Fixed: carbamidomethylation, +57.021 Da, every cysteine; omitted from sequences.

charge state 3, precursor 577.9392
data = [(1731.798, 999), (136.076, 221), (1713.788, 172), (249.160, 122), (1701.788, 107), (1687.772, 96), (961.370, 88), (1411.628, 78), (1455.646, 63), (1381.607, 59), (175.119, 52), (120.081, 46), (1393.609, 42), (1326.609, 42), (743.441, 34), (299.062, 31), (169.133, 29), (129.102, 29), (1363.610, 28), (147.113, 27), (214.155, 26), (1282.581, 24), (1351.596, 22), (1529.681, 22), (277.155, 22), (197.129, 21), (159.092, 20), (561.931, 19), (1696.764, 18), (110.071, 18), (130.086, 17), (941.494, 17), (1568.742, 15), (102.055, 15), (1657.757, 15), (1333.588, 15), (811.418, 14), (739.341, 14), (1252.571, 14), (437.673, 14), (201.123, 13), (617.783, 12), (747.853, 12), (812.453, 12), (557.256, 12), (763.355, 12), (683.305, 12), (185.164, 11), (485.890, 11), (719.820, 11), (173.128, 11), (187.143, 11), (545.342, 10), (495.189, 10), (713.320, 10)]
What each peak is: 147.113 = y1, 1326.609 = y11, 1455.646 = y12, 485.890 = y12(3+), 1568.742 = y13, 277.155 = b2, 129.102 = y1-H2O, 130.086 = y1-NH3, 719.820 = y12-NH3(2+), 249.160 = a2, 1731.798 = prec, 102.055 = imm. E, 136.076 = imm. Y
Putative peptide: YLEDVM[+15.9949]KVAVCCTK
Reliability: fairly high
Theoretical neutral mass: 1730.8042 Da
Bonds covered: 4 of 13
Protein's organism: Danio rerio
Precursor neutral mass: 1730.796 Da
Order not fixed by the main ion series: D4-T13

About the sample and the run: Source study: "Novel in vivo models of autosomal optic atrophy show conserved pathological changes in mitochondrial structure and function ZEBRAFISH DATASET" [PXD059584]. Origin (species): Danio rerio. Experimental condition: material: larval heads. Proteolysis was carried out with trypsin. Instrument = Q Exactive. Charge deconvolution was applied to those fragments whose charge was readable.